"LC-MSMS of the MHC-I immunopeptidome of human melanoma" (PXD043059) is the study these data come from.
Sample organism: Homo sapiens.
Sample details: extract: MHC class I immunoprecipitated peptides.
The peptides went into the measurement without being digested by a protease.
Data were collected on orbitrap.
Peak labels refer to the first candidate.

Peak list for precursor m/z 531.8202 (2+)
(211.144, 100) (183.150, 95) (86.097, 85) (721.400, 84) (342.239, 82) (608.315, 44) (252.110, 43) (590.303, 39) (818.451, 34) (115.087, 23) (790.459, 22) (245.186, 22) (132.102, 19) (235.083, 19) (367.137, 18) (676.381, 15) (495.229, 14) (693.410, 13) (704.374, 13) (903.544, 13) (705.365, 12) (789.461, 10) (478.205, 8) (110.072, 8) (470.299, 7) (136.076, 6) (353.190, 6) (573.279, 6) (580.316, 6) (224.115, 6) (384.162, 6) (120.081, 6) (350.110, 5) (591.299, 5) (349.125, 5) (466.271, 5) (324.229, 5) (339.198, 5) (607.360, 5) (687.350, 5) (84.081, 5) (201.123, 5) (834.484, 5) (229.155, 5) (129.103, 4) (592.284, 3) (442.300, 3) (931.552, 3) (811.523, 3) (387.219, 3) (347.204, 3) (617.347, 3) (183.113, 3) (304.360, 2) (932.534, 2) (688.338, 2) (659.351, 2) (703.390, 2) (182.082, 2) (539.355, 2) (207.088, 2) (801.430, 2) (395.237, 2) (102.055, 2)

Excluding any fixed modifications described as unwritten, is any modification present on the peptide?
Nope.

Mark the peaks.
ion	m/z
Imm-K-17	84.081
Imm-L/I	86.097
Imm-H	110.072
y1	132.102
internal-IP-28	183.150
internal-IP	211.144
a2	224.115
b2-17	235.083
y2	245.186
b2	252.110
y3-18	324.229
y3	342.239
b3-18	349.125
b3-17	350.110
b3	367.137
b8^2	466.271
internal-DKLI	470.299
b4-17	478.205
b4	495.229
a5	580.316
b5-18	590.303
b5	608.315
a6	693.410
b6-18	703.390
b6-17	704.374
b6	721.400
a7	790.459
b7-17	801.430
y7	811.523
b7	818.451

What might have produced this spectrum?
NHDKLIPLL
Est. probability: 0.99